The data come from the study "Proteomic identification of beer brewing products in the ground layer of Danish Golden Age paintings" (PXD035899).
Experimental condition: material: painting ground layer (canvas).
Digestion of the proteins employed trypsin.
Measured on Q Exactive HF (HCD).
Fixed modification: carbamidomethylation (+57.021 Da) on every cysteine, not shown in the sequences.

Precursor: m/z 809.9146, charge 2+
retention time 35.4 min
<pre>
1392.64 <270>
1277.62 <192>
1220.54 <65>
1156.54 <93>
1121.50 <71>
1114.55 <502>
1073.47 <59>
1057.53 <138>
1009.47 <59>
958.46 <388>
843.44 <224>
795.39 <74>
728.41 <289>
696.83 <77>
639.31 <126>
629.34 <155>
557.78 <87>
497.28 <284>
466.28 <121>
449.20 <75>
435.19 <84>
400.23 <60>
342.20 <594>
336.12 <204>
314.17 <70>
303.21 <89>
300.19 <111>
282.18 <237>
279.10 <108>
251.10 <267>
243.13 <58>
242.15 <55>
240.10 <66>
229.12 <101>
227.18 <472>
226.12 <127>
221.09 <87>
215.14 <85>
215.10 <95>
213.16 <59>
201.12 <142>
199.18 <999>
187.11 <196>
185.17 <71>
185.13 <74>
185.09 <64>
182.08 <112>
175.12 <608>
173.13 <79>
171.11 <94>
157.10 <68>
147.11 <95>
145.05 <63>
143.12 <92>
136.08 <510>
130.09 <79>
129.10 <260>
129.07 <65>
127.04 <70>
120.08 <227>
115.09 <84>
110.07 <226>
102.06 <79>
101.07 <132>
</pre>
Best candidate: LLN(+0.98)YGVDDVYYKR (confidence 99%)
Modifications: deamidation on N3
Chemical formula: C75H111N17O23
Theoretical neutral mass: 1617.8039 Da
Intensity explained: 69%
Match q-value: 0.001
Observed mass: 1617.815 Da
Stretches of unproven order: none
Fragment matches: 129.10 int(GV-CO), 136.08 Y immonium, 157.10 int(GV), 175.12 y1, 187.11 int(VD-CO), 199.18 a2, 201.12 int(LN(+0.98)-CO), 215.10 int(VD), 221.09 int(YG), 227.18 b2, 229.12 int(LN(+0.98)), 251.10 int(N(+0.98)Y-CO), 279.10 int(N(+0.98)Y), 303.21 y2, 336.12 int(N(+0.98)YG), 342.20 b3, 435.19 int(N(+0.98)YGV), 449.20 int(LN(+0.98)YG), 466.28 y3, 557.78 y9++, 629.34 y4, 639.31 y10++, 696.83 y11++, 728.41 y5, 843.44 y6, 958.46 y7, 1057.53 y8, 1114.55 y9, 1277.62 y10, 1392.64 y11